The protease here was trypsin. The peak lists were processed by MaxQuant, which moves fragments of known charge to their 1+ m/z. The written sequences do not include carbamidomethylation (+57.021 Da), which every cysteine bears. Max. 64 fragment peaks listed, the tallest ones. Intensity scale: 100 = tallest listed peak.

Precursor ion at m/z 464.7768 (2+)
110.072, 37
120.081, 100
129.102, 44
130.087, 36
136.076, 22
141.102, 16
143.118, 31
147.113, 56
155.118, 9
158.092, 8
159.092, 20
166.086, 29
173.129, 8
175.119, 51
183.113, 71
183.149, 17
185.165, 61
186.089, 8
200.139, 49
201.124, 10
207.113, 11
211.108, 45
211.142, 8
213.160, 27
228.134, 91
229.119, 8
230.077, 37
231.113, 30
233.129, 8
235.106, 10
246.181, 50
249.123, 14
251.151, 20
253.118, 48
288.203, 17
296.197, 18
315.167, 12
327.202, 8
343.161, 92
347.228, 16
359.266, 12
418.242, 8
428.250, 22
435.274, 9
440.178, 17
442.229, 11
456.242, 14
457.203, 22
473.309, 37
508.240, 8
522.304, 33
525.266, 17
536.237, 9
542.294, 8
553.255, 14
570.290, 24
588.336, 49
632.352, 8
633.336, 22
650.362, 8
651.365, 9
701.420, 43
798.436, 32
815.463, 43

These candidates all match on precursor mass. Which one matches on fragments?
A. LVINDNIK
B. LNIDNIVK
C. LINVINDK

Option B.

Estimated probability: 99%
Annotation:
147.113  y(1)
246.181  y(2)
359.266  y(3)
473.309  y(4)
588.336  y(5)
701.420  y(6)
815.463  y(7)
228.134  b(2)
456.242  b(4)
570.290  b(5)
129.102  y(1)-H2O
130.087  y(1)-NH3
798.436  y(7)-NH3
211.108  b(2)-NH3
200.139  a(2)
428.250  a(4)
542.294  a(5)
327.202  int NIV
343.161  int NID
442.229  int DNIV
457.203  int NIDN